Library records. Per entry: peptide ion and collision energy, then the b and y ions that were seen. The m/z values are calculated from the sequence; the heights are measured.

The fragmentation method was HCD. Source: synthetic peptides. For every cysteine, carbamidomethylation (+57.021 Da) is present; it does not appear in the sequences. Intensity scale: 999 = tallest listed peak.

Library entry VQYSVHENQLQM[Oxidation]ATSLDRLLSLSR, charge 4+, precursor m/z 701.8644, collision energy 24
228.134 470 b2
391.198 29 b3
422.772 29 y7(2+)
536.291 59 y14(3+)
543.254 132 b9(2+)
573.986 44 y15(3+)
577.298 15 b5
580.343 44 y10(2+)
599.796 44 b10(2+)
630.867 118 y11(2+)
663.826 44 b11(2+)
666.386 162 y12(2+)
737.343 29 b12(2+)
739.903 264 y13(2+)
743.387 59 y19(3+)
776.409 29 y20(3+)
803.933 279 y14(2+)
805.420 176 y21(3+)
859.774 999 y22(3+)
902.461 88 y23(3+)
981.525 29 y17(2+)
1046.047 15 y18(2+)
1085.501 44 b9
1198.585 29 b10

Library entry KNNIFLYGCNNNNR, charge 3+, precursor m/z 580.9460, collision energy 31
175.119 120 y1
243.145 40 b2
289.162 100 y2
309.174 50 b5(2+)
316.149 20 y5(2+)
357.188 60 b3
365.716 20 b6(2+)
396.164 130 y6(2+)
403.205 200 y3
424.675 50 y7(2+)
470.272 380 b4
506.207 160 y8(2+)
517.248 320 y4
562.749 20 y9(2+)
617.341 579 b5
631.291 659 y5
730.425 869 b6
791.321 340 y6
848.343 999 y7
893.488 100 b7
950.509 60 b8
1011.406 350 y8
1110.540 10 b9
1124.490 40 y9

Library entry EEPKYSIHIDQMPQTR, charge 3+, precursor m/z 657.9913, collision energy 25
175.119 17 y1
251.143 17 y4(2+)
259.092 169 b2
484.240 102 b4
492.743 305 b8(2+)
494.748 34 y8(2+)
501.278 305 y4
549.285 85 b9(2+)
563.277 152 y9(2+)
606.798 119 b10(2+)
632.318 85 y5
663.335 119 y11(2+)
670.828 102 b11(2+)
736.348 85 b12(2+)
744.867 254 y12(2+)
760.377 169 y6
808.914 68 y13(2+)
857.441 999 y14(2+)
875.404 406 y7
984.479 34 b8
988.488 237 y8